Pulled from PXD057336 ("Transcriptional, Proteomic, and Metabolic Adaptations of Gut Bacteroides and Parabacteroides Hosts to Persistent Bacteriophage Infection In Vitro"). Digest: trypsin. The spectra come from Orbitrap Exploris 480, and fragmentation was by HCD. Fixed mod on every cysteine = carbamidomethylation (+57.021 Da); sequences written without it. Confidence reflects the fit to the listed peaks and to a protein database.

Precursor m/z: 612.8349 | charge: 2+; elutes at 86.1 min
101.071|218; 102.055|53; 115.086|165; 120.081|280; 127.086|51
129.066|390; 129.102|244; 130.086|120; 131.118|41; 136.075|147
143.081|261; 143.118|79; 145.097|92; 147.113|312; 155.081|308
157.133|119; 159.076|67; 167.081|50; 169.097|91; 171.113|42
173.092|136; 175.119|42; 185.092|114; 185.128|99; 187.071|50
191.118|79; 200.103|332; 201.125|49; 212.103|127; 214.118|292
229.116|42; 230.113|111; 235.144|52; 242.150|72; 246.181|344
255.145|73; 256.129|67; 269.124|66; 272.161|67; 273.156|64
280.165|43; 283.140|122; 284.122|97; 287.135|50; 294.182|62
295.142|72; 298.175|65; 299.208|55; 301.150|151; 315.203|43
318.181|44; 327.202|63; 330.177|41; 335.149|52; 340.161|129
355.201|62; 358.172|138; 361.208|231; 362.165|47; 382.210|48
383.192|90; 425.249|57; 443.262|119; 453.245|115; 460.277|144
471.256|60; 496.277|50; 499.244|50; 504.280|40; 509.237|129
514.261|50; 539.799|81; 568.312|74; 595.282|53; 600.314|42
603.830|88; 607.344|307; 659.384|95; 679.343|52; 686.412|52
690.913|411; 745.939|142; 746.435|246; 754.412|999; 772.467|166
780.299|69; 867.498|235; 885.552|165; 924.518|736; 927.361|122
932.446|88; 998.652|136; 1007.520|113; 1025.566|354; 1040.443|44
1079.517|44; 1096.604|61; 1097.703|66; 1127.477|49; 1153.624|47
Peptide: AGATGIFFVDVK
Assignment confidence: 0.99
Other candidates: none
Chemical formula: C58H89N13O16
Error: +0.2 ppm
Matched intensity: 61%
Backbone bonds with an ion: 11 of 11
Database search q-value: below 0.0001
Neutral mass: 1223.655 Da
Residues the ladder does not order: none
Peak annotations: 101.07 -> a_2; 120.08 -> imm(F); 129.07 -> b_2; 129.10 -> y_1-H2O; 130.09 -> y_1-NH3; 143.12 -> GI-CO internal; 145.10 -> AT-CO internal; 147.11 -> y_1; 155.08 -> AT-H2O internal; 159.08 -> TG internal; 171.11 -> GI internal; 173.09 -> AT internal; 200.10 -> b_3; 212.10 -> GAT-H2O internal; 230.11 -> GAT internal; 246.18 -> y_2; 272.16 -> TGI internal; 273.16 -> a_4; 283.14 -> b_4-H2O; 287.14 -> GATG internal; 295.14 -> FF internal; 301.15 -> b_4; 318.18 -> GIF internal; 330.18 -> a_5; 340.16 -> b_5-H2O; 358.17 -> b_5; 361.21 -> y_3; 425.25 -> y_7-H2O++; 443.26 -> a_6; 453.25 -> b_6-H2O; 460.28 -> y_4; 471.26 -> b_6; 504.28 -> y_9-H2O++; 509.24 -> FFVD internal; 539.80 -> y_10-H2O++; 568.31 -> y_11-H2O++; 600.31 -> b_7-H2O; 603.83 -> prec-H2O++; 607.34 -> y_5; 754.41 -> y_6; 867.50 -> y_7; 924.52 -> y_8; 1025.57 -> y_9; 1096.60 -> y_10; 1153.62 -> y_11